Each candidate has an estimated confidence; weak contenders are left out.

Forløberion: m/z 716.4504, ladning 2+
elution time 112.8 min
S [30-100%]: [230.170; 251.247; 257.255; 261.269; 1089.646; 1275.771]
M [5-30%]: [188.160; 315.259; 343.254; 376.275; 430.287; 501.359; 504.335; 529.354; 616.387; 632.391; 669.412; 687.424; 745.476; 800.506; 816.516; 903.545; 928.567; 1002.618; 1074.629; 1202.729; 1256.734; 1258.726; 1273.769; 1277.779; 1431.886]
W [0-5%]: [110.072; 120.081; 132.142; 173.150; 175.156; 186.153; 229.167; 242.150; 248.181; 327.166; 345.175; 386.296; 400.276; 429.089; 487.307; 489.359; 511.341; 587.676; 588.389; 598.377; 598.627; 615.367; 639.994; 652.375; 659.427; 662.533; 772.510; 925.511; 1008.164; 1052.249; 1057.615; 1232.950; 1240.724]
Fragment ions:
  376.275 y1
  504.335 y2
  632.391 y3
  745.476 y4
  816.516 y5
  903.545 y6
  1002.618 y7
  1089.646 y8
  343.254 b1
  430.287 b2
  529.354 b3
  616.387 b4
  687.424 b5
  800.506 b6
  928.567 b7
  487.307 y2-NH3
  615.367 y3-NH3
  511.341 b3-H2O
  598.377 b4-H2O
  669.412 b5-H2O
  315.259 a1
  501.359 a3
  588.389 a4
  659.427 a5
  772.510 a6
  1431.886 p
  345.175 SVSA internal
  230.170 whole tag
Peptide call: [TMT6plex]-ISVSALQQK[TMT6plex] (prob. 0.99)
Mass error: -0.0 ppm
Explained intensity: 50%
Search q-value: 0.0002
Measured neutral mass: 1430.886 Da

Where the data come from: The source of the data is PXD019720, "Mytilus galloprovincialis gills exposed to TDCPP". Species sampled: Mytilus galloprovincialis. Sample conditions: run type: fraction series; material: gills; mixed conditions: control, solvent control (acetone) and TDCPP 10 µg/L at 7 and 28 days; extract: high pH reversed-phase peptide fraction; fraction: fraction 7. The proteins were cleaved with trypsin. Note that the instrument was LTQ Orbitrap Elite.